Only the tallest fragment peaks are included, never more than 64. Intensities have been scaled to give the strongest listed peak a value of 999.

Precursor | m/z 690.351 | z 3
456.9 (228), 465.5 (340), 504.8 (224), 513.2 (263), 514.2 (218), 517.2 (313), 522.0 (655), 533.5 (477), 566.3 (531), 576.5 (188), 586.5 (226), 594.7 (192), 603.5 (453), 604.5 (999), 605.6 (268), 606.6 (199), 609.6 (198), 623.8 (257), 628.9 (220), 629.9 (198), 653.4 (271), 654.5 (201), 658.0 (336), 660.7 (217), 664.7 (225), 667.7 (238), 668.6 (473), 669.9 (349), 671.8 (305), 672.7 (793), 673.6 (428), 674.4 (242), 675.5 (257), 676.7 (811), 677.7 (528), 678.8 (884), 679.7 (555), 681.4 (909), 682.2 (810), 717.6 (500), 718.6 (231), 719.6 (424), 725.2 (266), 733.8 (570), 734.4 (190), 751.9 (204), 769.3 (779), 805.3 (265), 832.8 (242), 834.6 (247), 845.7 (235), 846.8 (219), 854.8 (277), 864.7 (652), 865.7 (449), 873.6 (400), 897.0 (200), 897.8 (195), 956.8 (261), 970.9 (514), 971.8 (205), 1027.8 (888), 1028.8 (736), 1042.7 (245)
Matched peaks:
465.5: b8++
522.0: b9++
533.5: y5
603.5: b10++
604.5: y6
605.6: y6 iso1
717.6: y7
718.6: y7 iso1
733.8: b12++
769.3: b13++
864.7: y8
865.7: y8 iso1
1027.8: y9
1028.8: y9 iso1
1042.7: b9
Best candidate: NM[Oxidation]KPEQNAIYFIAADTVK (prob. 0.90)
Mods: oxidation on M2
Elemental formula: C92H145N23O29S
Monoisotopic mass: 2068.0299 Da
Share of listed intensity explained: 33%
Precursor neutral mass: 2068.031 Da
Order taken from the database: N1-A8, A14-K18

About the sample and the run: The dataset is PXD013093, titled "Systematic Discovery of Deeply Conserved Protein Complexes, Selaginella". Sample: Selaginella moellendorffii. Experimental condition: run type: fraction series; material: green tissue; extract: native protein extract, size exclusion chromatography; fraction: SEC fraction 20. Peptides were generated by digestion with trypsin. Acquisition was done on Orbitrap Fusion Lumos. Low-resolution MS/MS; allow 0.5 m/z on fragment masses.